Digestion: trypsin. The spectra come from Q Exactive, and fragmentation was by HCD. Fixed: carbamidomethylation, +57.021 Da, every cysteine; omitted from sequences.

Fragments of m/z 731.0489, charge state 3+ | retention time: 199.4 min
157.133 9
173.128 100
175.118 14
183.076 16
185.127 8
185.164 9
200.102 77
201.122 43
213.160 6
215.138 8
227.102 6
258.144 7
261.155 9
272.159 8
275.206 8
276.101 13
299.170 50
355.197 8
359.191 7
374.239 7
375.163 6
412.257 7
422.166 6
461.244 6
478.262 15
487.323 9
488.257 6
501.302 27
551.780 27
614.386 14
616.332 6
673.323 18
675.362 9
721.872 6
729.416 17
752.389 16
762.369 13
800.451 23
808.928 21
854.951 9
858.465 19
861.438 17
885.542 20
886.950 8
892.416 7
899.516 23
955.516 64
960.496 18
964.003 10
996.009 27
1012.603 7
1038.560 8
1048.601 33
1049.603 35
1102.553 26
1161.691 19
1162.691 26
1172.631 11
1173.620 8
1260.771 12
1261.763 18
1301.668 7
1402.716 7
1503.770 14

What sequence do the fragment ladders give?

Precursor at m/z 731.0489 and 3+, hence neutral mass 2190.125 Da.

y series read C-terminus first; origin at water plus a proton (19.018):
y2 275.206: +256.188 = a mass that would fit K + K
y4 501.302: +226.096 = a mass that would fit E + P
y5 614.386: +113.084 = L/I
y6 729.416: +115.030 = D
y7 800.451: +71.035 = A
y8 899.516: +99.065 = V
y9 1012.603: +113.087 = L/I
y10 1172.631: +160.028 = C(+57.02)
y11 1301.668: +129.037 = E
y12 1402.716: +101.048 = T
y13 1503.770: +101.054 = T
Difference between MH+ and the last y ion: 687.36 = a gap, left open

b ladder from the N-terminus, baseline proton = 1.007:
b2 201.122: +200.115 = a mass that would fit L/I + S, or T + V
b3 272.159: +71.037 = A

Given the precursor mass, the b ion at 272.159 and the y ion at 1503.770 break bonds that are 416.21 apart: a gap, left open

These steps get as far as (200.115 Da)A(416.21 Da)TTECLVADL(226.096 Da)(256.188 Da), leaving the gaps open. L = Leu or Ile.

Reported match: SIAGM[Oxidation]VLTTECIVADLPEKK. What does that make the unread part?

200.115 Da is SI, whose residues add up to 200.116.
416.21 Da is GM[Oxidation]VL, whose residues add up to 416.209.
226.096 Da is PE, whose residues add up to 226.095.
256.188 Da is KK, whose residues add up to 256.190.
Total: 2190.128 Da calculated, 2190.125 Da from the precursor.

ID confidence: near certain
Annotated peaks:
- a2, 173.128
- b2, 201.122
- y18^2, 996.009
- y4, 501.302
- y8, 899.516
- y7, 800.451
- y14^2, 808.928
- y15^2, 858.465
- y17^2, 960.496
- y6, 729.416
- y13^2, 752.389
- y5, 614.386
- y13, 1503.770
- internal AGM[Oxidation], 276.101
- y10, 1172.631
- b3, 272.159
- internal PEK, 355.197
- y2, 275.206
- y12, 1402.716
- y9, 1012.603
- y11, 1301.668
- internal M[Oxidation]VLT, 461.244